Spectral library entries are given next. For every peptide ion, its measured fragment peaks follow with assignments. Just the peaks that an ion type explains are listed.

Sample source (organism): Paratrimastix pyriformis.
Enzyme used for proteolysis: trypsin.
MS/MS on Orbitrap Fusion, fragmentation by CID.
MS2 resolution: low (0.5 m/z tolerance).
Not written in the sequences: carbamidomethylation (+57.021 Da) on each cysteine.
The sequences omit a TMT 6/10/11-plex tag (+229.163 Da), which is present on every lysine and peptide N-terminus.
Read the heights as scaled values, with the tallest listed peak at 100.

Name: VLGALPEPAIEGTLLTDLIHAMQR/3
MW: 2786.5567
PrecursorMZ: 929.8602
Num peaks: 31
329.3 19 b1
434.7 7 y7^2+
499.3 7 b3
505.2 32 y4
543.0 11 y9^2+
552.3 8 b4-H2O
570.3 23 b4
599.3 13 y10^2+
642.3 47 y5
643.3 18 y5 M+1
683.4 86 b5
684.4 36 b5 M+1
726.1 10 y13-H2O^2+
739.8 17 b13^2+
755.5 29 y6
787.0 36 b14-H2O^2+
903.3 36 b16^2+
909.7 100 b7
983.5 10 y8
984.3 7 y8 M+1
1017.2 9 b18^2+
1077.7 21 b9
1078.8 12 b9 M+1
1084.5 29 y9
1085.6 25 y9 M+1
1142.2 7 b20^2+
1197.6 35 y10
1198.8 28 y10 M+1
1319.8 13 b11
1321.0 7 b11 M+1
1376.8 9 b12
Confidence: almost certain